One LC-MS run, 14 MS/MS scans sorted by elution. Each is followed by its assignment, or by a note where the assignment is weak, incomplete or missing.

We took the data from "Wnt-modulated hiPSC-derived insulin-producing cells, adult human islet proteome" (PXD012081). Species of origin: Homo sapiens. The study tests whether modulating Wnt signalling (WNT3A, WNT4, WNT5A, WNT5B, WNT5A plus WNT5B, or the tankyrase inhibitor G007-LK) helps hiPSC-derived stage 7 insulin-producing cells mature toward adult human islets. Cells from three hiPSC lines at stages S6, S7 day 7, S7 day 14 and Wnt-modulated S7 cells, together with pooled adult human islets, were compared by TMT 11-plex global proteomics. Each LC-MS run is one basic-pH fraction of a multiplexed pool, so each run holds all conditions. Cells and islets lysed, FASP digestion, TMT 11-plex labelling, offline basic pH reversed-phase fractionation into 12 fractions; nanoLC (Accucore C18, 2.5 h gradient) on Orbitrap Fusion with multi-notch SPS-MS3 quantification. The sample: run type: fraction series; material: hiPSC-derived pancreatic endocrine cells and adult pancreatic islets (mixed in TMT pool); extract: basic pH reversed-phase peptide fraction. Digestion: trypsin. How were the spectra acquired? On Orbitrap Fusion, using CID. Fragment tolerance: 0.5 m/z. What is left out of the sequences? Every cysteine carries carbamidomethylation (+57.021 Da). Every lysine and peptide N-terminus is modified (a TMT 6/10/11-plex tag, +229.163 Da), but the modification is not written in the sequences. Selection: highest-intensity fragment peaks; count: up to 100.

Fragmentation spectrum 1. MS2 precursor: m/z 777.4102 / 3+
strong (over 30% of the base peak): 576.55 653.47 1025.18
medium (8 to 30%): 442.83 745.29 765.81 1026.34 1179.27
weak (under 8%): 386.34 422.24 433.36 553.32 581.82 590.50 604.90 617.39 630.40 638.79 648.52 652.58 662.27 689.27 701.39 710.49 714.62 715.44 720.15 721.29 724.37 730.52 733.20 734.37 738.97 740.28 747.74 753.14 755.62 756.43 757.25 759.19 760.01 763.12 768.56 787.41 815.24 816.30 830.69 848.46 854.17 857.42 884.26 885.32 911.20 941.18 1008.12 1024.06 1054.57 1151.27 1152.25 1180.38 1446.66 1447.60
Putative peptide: VGPP(ox)GSNGNPGPP(ox)GPP(ox)GPSGK (long shot, 35%)
Precursor neutral mass: 2329.209 Da
What each peak is:
| m/z | ion |
|---|---|
| 617.39 | y4 |
| 787.41 | y6 |
| 884.26 | y7 |
| 442.83 | y7^2 |
| 1054.57 | y9 |
| 576.55 | y10^2 |
| 710.49 | y13^2 |
| 738.97 | y14^2 |
| 1025.18 | b9 |
| 1179.27 | b11 |
| 590.50 | b11^2 |
| 1446.66 | b14 |
| 653.47 | y12^2 or b5 |
| 885.32 | y7+i |
| 1026.34 | b9+i |
| 1180.38 | b11+i |
| 1447.60 | b14+i |

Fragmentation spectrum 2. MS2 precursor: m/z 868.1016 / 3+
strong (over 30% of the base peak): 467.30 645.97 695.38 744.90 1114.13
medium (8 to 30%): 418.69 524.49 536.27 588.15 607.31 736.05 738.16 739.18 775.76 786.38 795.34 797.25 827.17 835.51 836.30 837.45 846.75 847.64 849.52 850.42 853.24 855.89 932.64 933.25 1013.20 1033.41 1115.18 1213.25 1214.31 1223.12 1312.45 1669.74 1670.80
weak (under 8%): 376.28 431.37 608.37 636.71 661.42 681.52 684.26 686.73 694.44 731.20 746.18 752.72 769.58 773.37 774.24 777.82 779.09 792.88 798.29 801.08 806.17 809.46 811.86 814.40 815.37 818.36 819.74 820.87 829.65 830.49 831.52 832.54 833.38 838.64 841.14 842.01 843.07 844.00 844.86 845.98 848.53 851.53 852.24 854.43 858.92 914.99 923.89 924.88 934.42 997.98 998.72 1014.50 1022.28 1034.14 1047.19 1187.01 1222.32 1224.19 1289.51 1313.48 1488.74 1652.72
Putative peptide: KGSSN(deam)NQDVVTCDMACK (likely, 75%); alternatively KGSSNN(deam)QDVVTCDMACK (long shot, 20%)
Precursor neutral mass: 2601.283 Da
What each peak is under the best match:
| m/z | ion |
|---|---|
| 376.28 | y1 |
| 536.27 | y2 |
| 738.16 | y4 |
| 853.24 | y5 |
| 1013.20 | y6 |
| 1213.25 | y8 |
| 1312.45 | y9 |
| 1669.74 | y12 |
| 835.51 | y12^2 |
| 731.20 | b3 |
| 818.36 | b4 |
| 467.30 | b5^2 |
| 524.49 | b6^2 |
| 588.15 | b7^2 |
| 645.97 | b8^2 |
| 695.38 | b9^2 |
| 1488.74 | b10 |
| 744.90 | b10^2 |
| 795.34 | b11^2 |
| 932.64 | b13^2 |
| 836.30 | y5-NH3 |
| 786.38 | b11-H2O^2 |
| 607.31 | y3 or y8^2 |
| 1114.13 | y7 or b16^2 |
| 739.18 | y4+i |
| 837.45 | y5-NH3+i |
| 854.43 | y5+i |
| 1214.31 | y8+i |
| 1313.48 | y9+i |
| 1670.80 | y12+i |

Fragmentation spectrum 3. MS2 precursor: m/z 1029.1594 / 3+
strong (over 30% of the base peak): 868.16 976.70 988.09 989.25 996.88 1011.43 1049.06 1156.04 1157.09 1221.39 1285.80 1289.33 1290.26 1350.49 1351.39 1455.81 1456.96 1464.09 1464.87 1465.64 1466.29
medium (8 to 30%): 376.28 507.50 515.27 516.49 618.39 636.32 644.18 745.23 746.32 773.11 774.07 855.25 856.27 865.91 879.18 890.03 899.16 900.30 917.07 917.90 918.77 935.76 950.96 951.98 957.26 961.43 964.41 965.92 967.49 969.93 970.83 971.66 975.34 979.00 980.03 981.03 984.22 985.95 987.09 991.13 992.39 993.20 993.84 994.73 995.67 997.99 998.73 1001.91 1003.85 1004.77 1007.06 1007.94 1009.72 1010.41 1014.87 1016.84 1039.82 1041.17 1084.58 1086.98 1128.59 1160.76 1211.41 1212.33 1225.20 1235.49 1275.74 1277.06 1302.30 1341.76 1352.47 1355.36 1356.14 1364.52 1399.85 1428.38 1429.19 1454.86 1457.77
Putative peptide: GVEEEGSAPAGCGFRPASSENEEMK at M+2 (very likely, 95%)
Modified residues: only the fixed ones; Precursor neutral mass: 3084.456 Da (M+2 peak)
What each peak is:
| m/z | ion |
|---|---|
| 636.32 | y3 |
| 879.18 | y5 |
| 1350.49 | y10 |
| 935.76 | y14^2 |
| 964.41 | y15^2 |
| 1156.04 | y20^2 |
| 515.27 | b3 |
| 644.18 | b4 |
| 773.11 | b5 |
| 988.09 | b8 |
| 994.73 | b18^2 |
| 1289.33 | b23^2 |
| 774.07 | b5+i |
| 1351.39 | y10+i |

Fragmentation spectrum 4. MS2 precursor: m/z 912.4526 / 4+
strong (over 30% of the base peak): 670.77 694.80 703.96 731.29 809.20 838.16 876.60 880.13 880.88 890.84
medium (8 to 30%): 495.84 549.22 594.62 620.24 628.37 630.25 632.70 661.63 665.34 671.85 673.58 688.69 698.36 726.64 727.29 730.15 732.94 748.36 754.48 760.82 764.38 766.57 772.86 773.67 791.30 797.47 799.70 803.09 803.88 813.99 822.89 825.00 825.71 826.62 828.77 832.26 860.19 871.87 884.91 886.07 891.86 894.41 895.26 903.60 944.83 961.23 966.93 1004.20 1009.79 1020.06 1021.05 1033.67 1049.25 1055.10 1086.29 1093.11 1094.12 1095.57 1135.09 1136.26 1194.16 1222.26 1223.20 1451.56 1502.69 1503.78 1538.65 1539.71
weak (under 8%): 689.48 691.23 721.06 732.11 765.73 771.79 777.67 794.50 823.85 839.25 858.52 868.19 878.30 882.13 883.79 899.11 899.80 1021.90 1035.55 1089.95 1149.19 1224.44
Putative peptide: ACATKPEELSVHNNVSTQSN(deam)GSQQAWGMR (very likely, 90%)
Modified residues: deamidation on N20; Precursor mass error: +3.9 ppm; Precursor neutral mass: 3645.781 Da
What each peak is:
| m/z | ion |
|---|---|
| 1020.06 | y9 |
| 1135.09 | y10 |
| 1222.26 | y11 |
| 1451.56 | y13 |
| 822.89 | b11^2 |
| 670.77 | b14^3 |
| 1055.10 | b15^2 |
| 1149.19 | b17^2 |
| 809.20 | b18^3 |
| 838.16 | b19^3 |
| 876.60 | y16^2 or b20^3 |
| 1021.05 | y9+i |
| 1136.26 | y10+i |
| 1223.20 | y11+i |

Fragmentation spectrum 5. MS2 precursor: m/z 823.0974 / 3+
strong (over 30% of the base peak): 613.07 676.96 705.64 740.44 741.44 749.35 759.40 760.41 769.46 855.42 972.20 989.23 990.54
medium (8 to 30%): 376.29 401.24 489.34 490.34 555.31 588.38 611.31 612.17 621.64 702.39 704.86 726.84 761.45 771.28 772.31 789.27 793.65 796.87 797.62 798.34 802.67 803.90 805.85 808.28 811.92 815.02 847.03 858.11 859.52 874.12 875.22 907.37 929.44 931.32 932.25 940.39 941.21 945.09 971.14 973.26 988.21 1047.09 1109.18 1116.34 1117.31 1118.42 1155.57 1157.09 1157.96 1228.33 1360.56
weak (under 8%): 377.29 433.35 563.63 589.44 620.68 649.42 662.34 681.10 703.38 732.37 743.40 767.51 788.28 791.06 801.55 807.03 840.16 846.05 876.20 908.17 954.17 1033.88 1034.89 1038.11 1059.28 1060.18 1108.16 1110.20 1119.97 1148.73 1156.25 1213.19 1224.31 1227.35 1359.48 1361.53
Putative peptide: GNPICSLHDQGAGGN(deam)GNVLK (likely, 80%); alternatively GNPICSLHDQGAGGNGN(deam)VLK (long shot, 15%)
Precursor neutral mass: 2466.270 Da
What each peak is under the best match:
| m/z | ion |
|---|---|
| 376.29 | y1 |
| 489.34 | y2 |
| 588.38 | y3 |
| 702.39 | y4 |
| 759.40 | y5 |
| 1116.34 | y10 |
| 1359.48 | y12 |
| 749.35 | y13^2 |
| 805.85 | y14^2 |
| 1033.88 | y18^2 |
| 401.24 | b2 |
| 611.31 | b4 |
| 771.28 | b5 |
| 612.17 | b9^2 |
| 704.86 | b11^2 |
| 740.44 | b12^2 |
| 797.62 | b14^2 |
| 940.39 | b17^2 |
| 931.32 | y7 or b17-H2O^2 |
| 377.29 | y1+i |
| 490.34 | y2+i |

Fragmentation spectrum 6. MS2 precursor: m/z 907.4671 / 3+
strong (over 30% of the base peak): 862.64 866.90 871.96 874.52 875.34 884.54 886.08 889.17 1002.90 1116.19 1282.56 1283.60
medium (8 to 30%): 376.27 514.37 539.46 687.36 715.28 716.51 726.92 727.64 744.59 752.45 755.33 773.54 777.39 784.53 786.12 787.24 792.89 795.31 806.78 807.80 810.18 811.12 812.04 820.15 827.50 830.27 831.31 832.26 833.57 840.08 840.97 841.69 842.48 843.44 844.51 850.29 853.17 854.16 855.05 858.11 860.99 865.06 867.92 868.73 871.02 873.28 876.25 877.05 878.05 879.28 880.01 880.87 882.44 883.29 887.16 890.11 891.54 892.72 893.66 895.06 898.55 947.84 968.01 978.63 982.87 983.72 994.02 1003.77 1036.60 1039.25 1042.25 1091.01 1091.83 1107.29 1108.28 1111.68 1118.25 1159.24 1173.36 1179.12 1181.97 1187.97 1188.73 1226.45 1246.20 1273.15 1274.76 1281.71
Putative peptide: DGSPEAPASPEREEVALSEYK at M+1 (near certain, 98%)
Modified residues: only the fixed ones; Precursor neutral mass: 2719.379 Da (M+1 peak)
What each peak is:
| m/z | ion |
|---|---|
| 376.27 | y1 |
| 539.46 | y2 |
| 755.33 | y4 |
| 726.92 | y10^2 |
| 840.08 | y12^2 |
| 1002.90 | y16^2 |
| 1116.19 | y18^2 |
| 715.28 | b5 |
| 841.69 | b14^2 |
| 1091.01 | b19^2 |
| 883.29 | b7 or y13^2 |

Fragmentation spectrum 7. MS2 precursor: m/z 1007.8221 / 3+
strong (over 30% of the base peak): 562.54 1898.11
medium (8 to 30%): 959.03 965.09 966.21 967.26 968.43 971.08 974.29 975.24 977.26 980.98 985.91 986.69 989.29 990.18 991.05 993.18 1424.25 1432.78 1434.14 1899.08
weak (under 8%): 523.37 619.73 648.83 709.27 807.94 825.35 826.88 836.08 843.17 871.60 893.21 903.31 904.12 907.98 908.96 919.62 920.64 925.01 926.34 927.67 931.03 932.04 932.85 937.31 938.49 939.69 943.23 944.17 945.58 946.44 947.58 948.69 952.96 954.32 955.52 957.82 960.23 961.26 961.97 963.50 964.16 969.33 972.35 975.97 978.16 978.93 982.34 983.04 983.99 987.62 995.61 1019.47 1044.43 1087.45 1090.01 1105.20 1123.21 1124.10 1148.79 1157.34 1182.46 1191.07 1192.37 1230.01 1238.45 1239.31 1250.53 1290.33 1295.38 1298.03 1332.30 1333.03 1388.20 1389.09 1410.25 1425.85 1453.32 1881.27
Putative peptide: QGENGQMMSCTCLGN(deam)GKGEFK (near certain, 98%)
Modified residues: deamidation on N15; Precursor mass error: +0.4 ppm; Precursor neutral mass: 3020.444 Da
What each peak is:
| m/z | ion |
|---|---|
| 709.27 | y4 |
| 562.54 | y6^2 |
| 1238.45 | y7 |
| 959.03 | y13^2 |
| 1090.01 | y15^2 |
| 1182.46 | y17^2 |
| 843.17 | b6 |
| 974.29 | b7 |
| 1192.37 | b9 |
| 825.35 | b6-H2O |
| 1087.45 | b8-H2O |
| 975.24 | b7+i |

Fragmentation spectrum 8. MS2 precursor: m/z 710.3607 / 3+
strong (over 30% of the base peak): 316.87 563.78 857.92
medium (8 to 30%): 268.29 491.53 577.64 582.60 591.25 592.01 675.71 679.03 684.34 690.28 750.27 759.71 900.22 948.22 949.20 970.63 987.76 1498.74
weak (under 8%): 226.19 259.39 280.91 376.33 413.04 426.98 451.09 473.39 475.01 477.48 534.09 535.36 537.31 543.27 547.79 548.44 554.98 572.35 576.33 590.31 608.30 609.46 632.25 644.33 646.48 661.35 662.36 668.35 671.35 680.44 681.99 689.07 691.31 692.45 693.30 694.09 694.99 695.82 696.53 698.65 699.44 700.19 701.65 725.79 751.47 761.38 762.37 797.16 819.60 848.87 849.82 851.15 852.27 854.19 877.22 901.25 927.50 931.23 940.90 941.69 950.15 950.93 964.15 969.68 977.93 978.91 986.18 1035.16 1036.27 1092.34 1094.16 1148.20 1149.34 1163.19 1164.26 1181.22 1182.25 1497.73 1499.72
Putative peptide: MRN(deam)GYELSPTAAANFTR (near certain, 98%)
Modified residues: deamidation on N3; Precursor mass error: +1.3 ppm; Precursor neutral mass: 2128.060 Da
What each peak is:
| m/z | ion |
|---|---|
| 679.03 | y6 |
| 750.27 | y7 |
| 851.15 | y8 |
| 948.22 | y9 |
| 1035.16 | y10 |
| 632.25 | b3 |
| 316.87 | b3^2 |
| 689.07 | b4 |
| 491.53 | b6^2 |
| 1181.22 | b8 |
| 591.25 | b8^2 |
| 690.28 | b10^2 |
| 725.79 | b11^2 |
| 761.38 | b12^2 |
| 977.93 | b16^2 |
| 582.60 | b8-NH3^2 or b8-H2O^2 |
| 949.20 | y9+i |
| 1182.25 | b8+i |

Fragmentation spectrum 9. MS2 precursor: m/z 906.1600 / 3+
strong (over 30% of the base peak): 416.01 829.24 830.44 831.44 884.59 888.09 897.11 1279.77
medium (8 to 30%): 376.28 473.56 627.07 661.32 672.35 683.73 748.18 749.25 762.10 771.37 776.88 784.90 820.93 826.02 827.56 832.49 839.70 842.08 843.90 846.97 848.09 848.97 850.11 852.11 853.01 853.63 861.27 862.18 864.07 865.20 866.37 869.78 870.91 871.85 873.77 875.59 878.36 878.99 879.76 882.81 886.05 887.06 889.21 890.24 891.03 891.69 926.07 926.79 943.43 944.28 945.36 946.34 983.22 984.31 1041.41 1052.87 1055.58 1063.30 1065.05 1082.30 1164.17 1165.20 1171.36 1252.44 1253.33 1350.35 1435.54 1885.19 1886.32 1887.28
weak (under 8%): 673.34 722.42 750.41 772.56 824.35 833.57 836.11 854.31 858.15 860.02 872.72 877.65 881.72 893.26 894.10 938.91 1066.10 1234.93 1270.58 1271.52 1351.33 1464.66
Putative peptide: ESSTDDSNVWIGLHDPKK at M+1 (near certain, 99%)
Modified residues: only the fixed ones; Precursor neutral mass: 2715.458 Da (M+1 peak)
What each peak is:
| m/z | ion |
|---|---|
| 376.28 | y1 |
| 830.44 | y3 |
| 416.01 | y3^2 |
| 945.36 | y4 |
| 1252.44 | y7 |
| 776.88 | y9^2 |
| 826.02 | y10^2 |
| 882.81 | y11^2 |
| 926.79 | y12^2 |
| 1041.41 | y14^2 |
| 749.25 | b5 |
| 864.07 | b6 |
| 1350.35 | b10 |
| 886.05 | b14^2 |
| 943.43 | b15^2 |
| 750.41 | b5+i |
| 831.44 | y3+i |
| 946.34 | y4+i |
| 1351.33 | b10+i |

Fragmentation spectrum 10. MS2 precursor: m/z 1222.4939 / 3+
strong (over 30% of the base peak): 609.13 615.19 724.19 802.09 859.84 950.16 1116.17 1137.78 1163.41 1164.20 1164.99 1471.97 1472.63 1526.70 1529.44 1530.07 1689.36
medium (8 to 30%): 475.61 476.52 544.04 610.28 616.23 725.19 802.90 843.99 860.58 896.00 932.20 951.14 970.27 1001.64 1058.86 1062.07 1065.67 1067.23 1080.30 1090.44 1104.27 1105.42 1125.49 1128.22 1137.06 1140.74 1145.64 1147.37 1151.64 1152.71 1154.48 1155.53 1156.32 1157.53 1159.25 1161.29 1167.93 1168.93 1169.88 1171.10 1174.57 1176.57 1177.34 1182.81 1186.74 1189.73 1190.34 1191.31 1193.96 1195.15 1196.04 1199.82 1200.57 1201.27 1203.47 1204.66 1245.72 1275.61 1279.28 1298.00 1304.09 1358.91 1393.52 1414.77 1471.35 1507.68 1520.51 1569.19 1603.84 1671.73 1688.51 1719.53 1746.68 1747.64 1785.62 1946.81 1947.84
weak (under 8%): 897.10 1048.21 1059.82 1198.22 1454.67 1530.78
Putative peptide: RGGDGYDGGYGGFDDYGGYNNYGYGN(deam)DGFDDR (likely, 70%)
Precursor neutral mass: 3664.460 Da
What each peak is:
| m/z | ion |
|---|---|
| 609.13 | y5 |
| 724.19 | y6 |
| 1116.17 | y10 |
| 1279.28 | y11 |
| 1393.52 | y12 |
| 1163.41 | y20^2 |
| 1358.91 | y25^2 |
| 615.19 | b4 |
| 475.61 | b7^2 |
| 802.09 | b14^2 |
| 859.84 | b15^2 |
| 970.27 | b17^2 |
| 1137.06 | b20^2 |
| 1193.96 | b21^2 |
| 1275.61 | b22^2 |
| 1304.09 | b23^2 |
| 1471.97 | b26^2 |
| 1529.44 | b27^2 |
| 1688.51 | b30^2 |
| 1080.30 | b19^2 or y19-H2O^2 |
| 610.28 | y5+i |
| 616.23 | b4+i |
| 725.19 | y6+i |

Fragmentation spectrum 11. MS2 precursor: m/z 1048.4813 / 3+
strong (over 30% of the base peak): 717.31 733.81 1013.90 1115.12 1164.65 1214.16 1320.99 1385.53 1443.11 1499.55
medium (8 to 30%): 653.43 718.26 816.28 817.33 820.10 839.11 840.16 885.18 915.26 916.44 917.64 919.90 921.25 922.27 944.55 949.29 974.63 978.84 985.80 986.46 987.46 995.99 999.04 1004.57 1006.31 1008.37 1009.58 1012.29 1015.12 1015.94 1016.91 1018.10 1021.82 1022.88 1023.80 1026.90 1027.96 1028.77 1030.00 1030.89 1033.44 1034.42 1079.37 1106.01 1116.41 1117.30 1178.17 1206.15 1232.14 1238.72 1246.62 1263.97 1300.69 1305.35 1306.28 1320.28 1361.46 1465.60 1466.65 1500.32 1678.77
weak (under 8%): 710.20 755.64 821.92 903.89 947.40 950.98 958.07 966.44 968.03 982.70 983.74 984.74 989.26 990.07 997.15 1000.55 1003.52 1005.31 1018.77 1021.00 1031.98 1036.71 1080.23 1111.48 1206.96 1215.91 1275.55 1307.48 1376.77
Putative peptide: EGEYNVQQQCPGYYQ(deam)SHLDLEDLQ (toss-up, 45%); alternatively EGEYN(deam)VQQQCPGYYQSHLDLEDLQ (long shot, 15%); alternatively EGEYNVQQQCPGYYQSHLDLEDLQ at M+1 (long shot, 10%); alternatively EGEYNVQ(deam)QQCPGYYQSHLDLEDLQ (long shot, 5%)
Precursor neutral mass: 3142.422 Da
What each peak is under the best match:
| m/z | ion |
|---|---|
| 1361.46 | y11 |
| 1678.77 | y14 |
| 840.16 | y14^2 |
| 919.90 | y15^2 |
| 1465.60 | b10 |
| 1263.97 | b19^2 |
| 1320.99 | b20^2 |
| 1385.53 | b21^2 |
| 1443.11 | b22^2 |
| 1499.55 | b23^2 |

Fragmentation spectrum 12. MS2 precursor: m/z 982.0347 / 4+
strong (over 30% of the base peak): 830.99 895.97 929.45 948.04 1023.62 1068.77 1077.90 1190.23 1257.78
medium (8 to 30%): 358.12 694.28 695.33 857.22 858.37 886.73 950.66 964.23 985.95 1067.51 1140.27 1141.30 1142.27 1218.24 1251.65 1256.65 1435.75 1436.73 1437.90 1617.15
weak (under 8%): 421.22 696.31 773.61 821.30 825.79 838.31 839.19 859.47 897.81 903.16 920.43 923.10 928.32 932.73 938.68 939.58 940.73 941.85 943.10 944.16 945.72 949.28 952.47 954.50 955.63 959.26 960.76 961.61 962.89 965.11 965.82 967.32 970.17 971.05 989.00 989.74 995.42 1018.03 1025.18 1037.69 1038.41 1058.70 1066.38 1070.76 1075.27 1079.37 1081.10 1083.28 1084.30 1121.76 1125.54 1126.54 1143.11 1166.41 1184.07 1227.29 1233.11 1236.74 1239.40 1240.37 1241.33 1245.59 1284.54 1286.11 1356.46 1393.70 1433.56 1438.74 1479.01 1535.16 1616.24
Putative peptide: Q(deam)PTEEEASSKEDSAPSKPVVGIIYPPPEVR (very likely, 90%)
Modified residues: deamidation on Q1; Precursor mass error: +3.1 ppm; Precursor neutral mass: 3924.110 Da
What each peak is:
| m/z | ion |
|---|---|
| 694.28 | y6 |
| 857.22 | y7 |
| 1140.27 | y10 |
| 1435.75 | y13 |
| 1125.54 | y19^2 |
| 1190.23 | y20^2 |
| 1067.51 | b16^2 |
| 830.99 | b17^3 |
| 929.45 | b20^3 |
| 948.04 | b21^3 |
| 985.95 | b22^3 |
| 1616.24 | b24^2 |
| 1077.90 | b24^3 |
| 1218.24 | b28^3 |
| 952.47 | y8-H2O |
| 895.97 | b12^2 or b19^3 |
| 1023.62 | b15^2 or b23^3 |

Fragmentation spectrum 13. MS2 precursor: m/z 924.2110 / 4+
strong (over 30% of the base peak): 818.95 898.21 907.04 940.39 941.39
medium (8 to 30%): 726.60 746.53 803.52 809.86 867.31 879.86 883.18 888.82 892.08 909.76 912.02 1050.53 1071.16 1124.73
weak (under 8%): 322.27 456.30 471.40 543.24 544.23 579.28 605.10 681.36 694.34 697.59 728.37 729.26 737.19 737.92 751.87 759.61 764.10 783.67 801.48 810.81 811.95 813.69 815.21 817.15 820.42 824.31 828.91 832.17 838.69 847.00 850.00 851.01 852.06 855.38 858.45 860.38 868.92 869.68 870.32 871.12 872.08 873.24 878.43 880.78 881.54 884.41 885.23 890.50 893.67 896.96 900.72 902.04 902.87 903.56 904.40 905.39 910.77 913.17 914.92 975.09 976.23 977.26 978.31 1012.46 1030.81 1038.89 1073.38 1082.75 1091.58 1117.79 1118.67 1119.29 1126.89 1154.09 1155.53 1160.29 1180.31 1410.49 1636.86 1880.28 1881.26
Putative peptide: QLPEEDLREAPEEDPRLPDNFRPPGEDFR at M+1 (very likely, 90%)
Modified residues: only the fixed ones; Precursor neutral mass: 3692.815 Da (M+1 peak)
What each peak is:
| m/z | ion |
|---|---|
| 322.27 | y2 |
| 907.04 | y15^2 |
| 471.40 | b2 |
| 1636.86 | b12 |
| 818.95 | b12^2 |
| 883.18 | b13^2 |
| 898.21 | y15-H2O^2 |
| 941.39 | b6 or b14^2 |

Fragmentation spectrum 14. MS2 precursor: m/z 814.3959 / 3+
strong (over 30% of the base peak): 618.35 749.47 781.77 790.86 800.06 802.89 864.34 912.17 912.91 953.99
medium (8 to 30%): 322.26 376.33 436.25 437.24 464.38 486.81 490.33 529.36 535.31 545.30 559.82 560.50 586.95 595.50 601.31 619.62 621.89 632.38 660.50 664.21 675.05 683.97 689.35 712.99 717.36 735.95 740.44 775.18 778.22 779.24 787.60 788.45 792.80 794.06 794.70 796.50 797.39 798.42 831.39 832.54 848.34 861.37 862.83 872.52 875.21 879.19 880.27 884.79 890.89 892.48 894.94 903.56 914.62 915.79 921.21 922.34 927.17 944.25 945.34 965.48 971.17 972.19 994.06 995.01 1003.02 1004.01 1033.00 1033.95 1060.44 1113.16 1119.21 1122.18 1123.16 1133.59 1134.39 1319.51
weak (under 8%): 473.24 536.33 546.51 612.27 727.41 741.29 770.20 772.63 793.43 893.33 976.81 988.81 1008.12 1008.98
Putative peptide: AMLSGPGQ(deam)FAENETNEVNFR (likely, 80%); alternatively AMLSGPGQFAEN(deam)ETNEVNFR (long shot, 10%)
Precursor neutral mass: 2440.166 Da
What each peak is under the best match:
| m/z | ion |
|---|---|
| 322.26 | y2 |
| 436.25 | y3 |
| 535.31 | y4 |
| 664.21 | y5 |
| 778.22 | y6 |
| 800.06 | y13^2 |
| 545.30 | b3 |
| 632.38 | b4 |
| 689.35 | b5 |
| 1319.51 | b11 |
| 660.50 | b11^2 |
| 717.36 | b12^2 |
| 781.77 | b13^2 |
| 953.99 | b16^2 |
| 1060.44 | b18^2 |
| 861.37 | y7-H2O |
| 790.86 | y13-H2O^2 |
| 437.24 | y3+i |
| 536.33 | y4+i |